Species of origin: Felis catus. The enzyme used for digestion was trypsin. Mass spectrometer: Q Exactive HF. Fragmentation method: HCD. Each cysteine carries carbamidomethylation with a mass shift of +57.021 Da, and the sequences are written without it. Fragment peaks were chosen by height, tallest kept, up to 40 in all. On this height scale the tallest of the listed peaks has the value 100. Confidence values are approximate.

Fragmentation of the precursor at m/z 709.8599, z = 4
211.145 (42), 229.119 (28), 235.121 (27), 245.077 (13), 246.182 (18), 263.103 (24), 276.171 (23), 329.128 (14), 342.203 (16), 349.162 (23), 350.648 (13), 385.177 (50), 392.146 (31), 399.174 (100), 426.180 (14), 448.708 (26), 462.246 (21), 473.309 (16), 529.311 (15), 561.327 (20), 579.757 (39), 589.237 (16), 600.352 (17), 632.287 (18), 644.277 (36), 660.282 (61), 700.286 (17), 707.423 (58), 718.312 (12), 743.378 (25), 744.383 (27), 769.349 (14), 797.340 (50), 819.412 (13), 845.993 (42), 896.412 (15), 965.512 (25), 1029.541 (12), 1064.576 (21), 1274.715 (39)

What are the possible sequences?
PPACYAHVFDEFKPLVEEPHNLVK
Probability correct: 99%

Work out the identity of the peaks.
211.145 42 int PL
229.119 28 int VE
235.121 27 int PH
245.077 13 int DE
246.182 18 y2
263.103 24 int FD
276.171 23 int FK
329.128 14 int PAC
342.203 16 int LVE
349.162 23 int PHN
350.648 13 ?
385.177 50 ?
392.146 31 int FDE
399.174 100 b7²⁺
426.180 14 b4
448.708 26 b8²⁺
462.246 21 int PHNL
473.309 16 y4
529.311 15 ?
561.327 20 ?
579.757 39 b10²⁺
589.237 16 ?
600.352 17 ?
632.287 18 a6
644.277 36 b11²⁺
660.282 61 b6
700.286 17 int PACYAH
707.423 58 y6
718.312 12 ?
743.378 25 ?
744.383 27 ?
769.349 14 a7
797.340 50 b7
819.412 13 ?
845.993 42 ?
896.412 15 b8
965.512 25 y8
1029.541 12 ?
1064.576 21 y9
1274.715 39 y11

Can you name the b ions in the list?
b4, b6, b7, b8, b10 and b11.

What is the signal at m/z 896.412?
The m/z 896.412 peak is b8, meaning the first 8 residues (PPACYAHV), charge 1+.